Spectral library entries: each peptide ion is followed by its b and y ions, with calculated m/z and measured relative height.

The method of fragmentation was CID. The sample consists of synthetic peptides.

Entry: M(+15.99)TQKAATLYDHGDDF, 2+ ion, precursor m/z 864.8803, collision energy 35
249.090 4 b2
281.113 11 y2
377.149 50 b3
396.140 13 y3
453.162 11 y4
491.201 1 y8++
505.244 32 b4
541.725 10 y9++
570.274 25 b10++
576.281 57 b5
577.243 20 y10++
590.221 269 y5
638.803 156 b11++
647.318 85 b6
667.314 82 b12++
676.810 38 y12++
705.247 309 y6
724.827 302 b13++
740.839 68 y13++
748.366 88 b7
782.341 999 b14++
791.363 96 y14++
868.311 52 y7
981.395 131 y8
1024.513 132 b9
1082.443 253 y9
1139.540 221 b10
1153.480 223 y10
1224.517 350 y11
1276.599 30 b11
1333.620 2 b12
1352.612 95 y12
1480.670 11 y13
1563.674 2 b14
1581.718 3 y14

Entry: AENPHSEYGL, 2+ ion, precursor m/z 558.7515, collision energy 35
189.123 294 y2
201.087 348 b2
275.124 2 b5++
315.130 183 b3
352.187 406 y3
353.164 61 y6++
383.162 5 b7++
401.690 3 y7++
412.183 5 b4
458.712 225 y8++
464.693 171 b8++
481.229 27 y4
493.204 629 b9++
523.233 117 y9++
549.242 847 b5
568.261 55 y5
636.274 54 b6
705.320 206 y6
765.316 477 b7
802.373 780 y7
916.416 996 y8
928.380 999 b8
985.401 391 b9
1045.458 7 y9

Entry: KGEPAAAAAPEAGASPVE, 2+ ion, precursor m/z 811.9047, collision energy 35
247.129 12 y2
315.166 22 b3
344.182 387 y3
384.206 3 b9++
412.219 11 b4
431.214 192 y4
483.256 39 b5
497.254 15 b11++
502.251 11 y5
532.772 7 b12++
554.293 91 b6
559.272 49 y6
561.283 27 b13++
596.801 55 b14++
625.330 137 b7
630.309 118 y7
640.318 116 b15++
688.844 70 b16++
696.367 340 b8
738.378 500 b17++
759.352 14 y8
767.405 966 b9
856.405 889 y9
864.457 14 b10
927.442 325 y10
993.500 168 b11
998.479 88 y11
1064.537 178 b12
1069.516 82 y12
1121.559 53 b13
1140.553 29 y13
1192.596 418 b14
1211.590 1 y14
1279.628 999 b15
1308.643 55 y15
1376.680 1 b16
1437.686 3 y16
1475.749 2 b17
1494.707 1 y17

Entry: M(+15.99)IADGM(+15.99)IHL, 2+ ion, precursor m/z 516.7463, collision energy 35
261.127 248 b2
265.144 1 y4++
269.161 59 y2
293.655 1 y5++
332.164 212 b3
351.168 2 y6++
382.245 47 y3
386.687 17 y7++
443.229 9 y8++
447.191 83 b4
451.199 188 b8++
504.212 6 b5
529.280 16 y4
586.302 161 y5
651.248 11 b6
701.329 365 y6
764.332 20 b7
772.366 999 y7
885.450 27 y8
901.391 8 b8

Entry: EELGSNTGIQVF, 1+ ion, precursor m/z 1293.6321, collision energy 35
372.177 14 b3
393.213 31 y3
429.198 10 b4
506.297 18 y4
516.230 7 b5
563.319 17 y5
630.273 20 b6
664.366 152 y6
731.321 68 b7
778.409 99 y7
788.342 47 b8
865.441 361 y8
901.426 271 b9
922.463 155 y9
1029.485 397 b10
1035.547 384 y10
1128.553 999 b11
1164.589 16 y11

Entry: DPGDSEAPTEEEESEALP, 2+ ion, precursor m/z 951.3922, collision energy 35
270.108 17 b3
300.192 17 y3
385.135 69 b4
429.234 91 y4
472.167 83 b5
516.266 120 y5
601.210 131 b6
645.309 130 y6
672.247 999 b7
769.300 24 b8
774.352 256 y7
903.394 235 y8
999.390 292 b10
1032.437 34 y9
1128.433 75 b11
1133.484 83 y10
1230.537 416 y11
1257.475 202 b12
1301.574 190 y12
1386.518 189 b13
1473.550 71 b14
1517.649 38 y14
1602.593 24 b15
1673.630 599 b16
1786.714 257 b17
1786.750 257 y17

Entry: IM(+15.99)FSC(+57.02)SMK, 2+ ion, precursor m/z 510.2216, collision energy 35
147.113 4 y1
261.127 133 b2
263.112 12 y4++
278.153 6 y2
365.185 27 y3
380.162 10 y6++
408.195 57 b3
453.680 147 y7++
495.227 21 b4
525.216 26 y4
612.248 144 y5
655.258 17 b5
742.290 9 b6
759.316 999 y6
873.330 24 b7
906.352 93 y7

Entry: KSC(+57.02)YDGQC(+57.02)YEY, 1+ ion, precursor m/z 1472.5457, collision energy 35
474.187 17 y3
539.228 54 b4
634.218 47 y4
654.255 999 b5
711.277 118 b6
762.276 46 y5
819.298 68 y6
839.335 343 b7
934.325 44 y7
999.366 254 b8
1097.388 54 y8
1162.429 268 b9
1257.419 197 y9
1291.472 475 b10
1344.451 41 y10

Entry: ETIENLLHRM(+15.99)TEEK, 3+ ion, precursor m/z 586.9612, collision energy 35
203.103 20 y3++
231.098 61 b2
253.626 8 y4++
276.155 582 y2
327.144 6 y5++
344.182 23 b3
405.195 272 y6++
405.198 272 y3
473.724 365 y7++
506.246 24 y4
530.266 418 y8++
586.808 42 y9++
587.267 42 b5
627.319 86 b10++
643.830 695 y10++
653.281 52 y5
677.843 25 b11++
708.351 918 y11++
742.364 862 b12++
764.893 999 y12++
806.885 432 b13++
809.382 1 y6
813.435 22 b7
815.417 176 y13++
946.441 3 y7
1253.631 2 b10

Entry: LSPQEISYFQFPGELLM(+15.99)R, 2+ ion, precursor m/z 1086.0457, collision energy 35
322.154 9 y2
426.235 12 b4
435.238 42 y3
548.323 75 y4
555.277 78 b5
627.321 2 y10++
668.361 128 b6
677.365 20 y5
734.387 44 y6
752.369 8 y12++
755.393 27 b7
831.439 999 y7
873.432 19 y14++
918.457 111 b8
937.461 10 y15++
978.508 630 y8
1029.504 48 y17++
1065.525 131 b9
1106.566 252 y9
1193.584 213 b10
1253.635 481 y10
1340.652 419 b11
1416.698 204 y11
1437.705 14 b12
1494.726 12 b13
1503.730 481 y12
1616.814 99 y13
1623.769 43 b14
1736.853 41 b15
1745.857 31 y14
1849.937 22 b16
1873.915 4 y15
1970.968 1 y16
1996.973 21 b17

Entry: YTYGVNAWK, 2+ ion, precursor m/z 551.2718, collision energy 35
265.118 253 b2
309.174 1 y5++
333.192 41 y2
337.685 1 y6++
404.229 23 y3
419.216 147 y7++
428.182 10 b3
469.740 18 y8++
485.203 23 b4
518.272 131 y4
584.271 37 b5
617.341 63 y5
674.362 304 y6
698.314 8 b6
769.352 20 b7
837.425 999 y7
938.473 90 y8
955.431 30 b8

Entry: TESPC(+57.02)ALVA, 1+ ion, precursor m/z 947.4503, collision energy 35
373.245 2 y4
415.182 2 b4
533.275 2 y5
575.213 10 b5
630.328 182 y6
646.250 63 b6
717.360 109 y7
759.334 264 b7
858.403 999 b8

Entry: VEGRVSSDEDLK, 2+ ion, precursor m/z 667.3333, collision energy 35
229.118 11 b2
260.197 309 y2
286.140 1 b3
353.666 1 y6++
358.190 5 b7++
375.224 38 y3
442.241 24 b4
480.225 4 b9++
504.266 223 y4
524.767 7 y9++
537.739 42 b10++
541.309 16 b5
553.278 730 y10++
594.281 15 b11++
617.799 37 y11++
619.293 12 y5
628.341 25 b6
706.325 15 y6
715.373 8 b7
793.357 30 y7
830.400 412 b8
892.426 31 y8
959.443 125 b9
1048.527 1 y9
1074.470 999 b10
1105.548 11 y10
1187.554 251 b11
1234.591 1 y11

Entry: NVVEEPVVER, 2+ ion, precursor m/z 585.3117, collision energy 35
175.119 9 y1
214.119 269 b2
300.179 1 y5++
304.162 31 y2
313.187 283 b3
403.230 28 y3
429.222 1 y7++
442.230 114 b4
478.756 130 y8++
502.298 8 y4
528.290 24 y9++
571.272 165 b5
599.351 332 y5
668.325 4 b6
728.394 232 y6
767.393 13 b7
857.436 670 y7
866.462 31 b8
956.505 999 y8
995.504 16 b9